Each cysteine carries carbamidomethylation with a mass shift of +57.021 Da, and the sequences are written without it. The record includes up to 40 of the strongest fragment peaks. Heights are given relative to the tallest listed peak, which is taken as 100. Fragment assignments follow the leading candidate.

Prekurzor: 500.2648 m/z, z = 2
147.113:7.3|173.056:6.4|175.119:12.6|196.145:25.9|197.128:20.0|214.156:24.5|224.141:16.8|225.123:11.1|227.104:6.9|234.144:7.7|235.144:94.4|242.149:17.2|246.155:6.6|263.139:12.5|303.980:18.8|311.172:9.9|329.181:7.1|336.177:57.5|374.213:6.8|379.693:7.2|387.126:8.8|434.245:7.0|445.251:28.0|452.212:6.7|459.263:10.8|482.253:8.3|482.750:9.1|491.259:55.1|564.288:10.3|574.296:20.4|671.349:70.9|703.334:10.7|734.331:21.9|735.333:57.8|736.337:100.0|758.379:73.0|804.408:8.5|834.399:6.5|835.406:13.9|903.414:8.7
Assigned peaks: 175.119 (y1) | 246.155 (y2) | 374.213 (y3) | 445.251 (y4) | 574.296 (y5) | 671.349 (y6) | 336.177 (y6++) | 758.379 (y7) | 379.693 (y7++) | 242.149 (b2) | 329.181 (b3) | 224.141 (b2-H2O) | 225.123 (b2-NH3) | 311.172 (b3-H2O) | 214.156 (a2) | 491.259 (p-H2O++) | 227.104 (PE internal)
What it could be:
#1 QLSPEAQAR (almost certain)
Elemental formula: C41H70N14O15 | Mass error: +0.5 ppm | Matched intensity: 47% | Backbone bonds with an ion: 7 of 8 | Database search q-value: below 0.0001 | Protein match: PHD finger protein 14 (PHF14, A0AAA9THR9) | Neutral mass: 998.515 Da

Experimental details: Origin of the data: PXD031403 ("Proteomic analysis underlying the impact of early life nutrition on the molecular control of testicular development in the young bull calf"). Species of origin: Bos taurus. Testis tissue homogenized, digested with PreOmics iST kit; label-free DDA on Q Exactive HF-X with M-Class UPLC, C18 column, 85 min gradient. Conditions of this sample: material: testes parenchyma. Protein cleavage by trypsin. The technique used to fragment the peptides was HCD.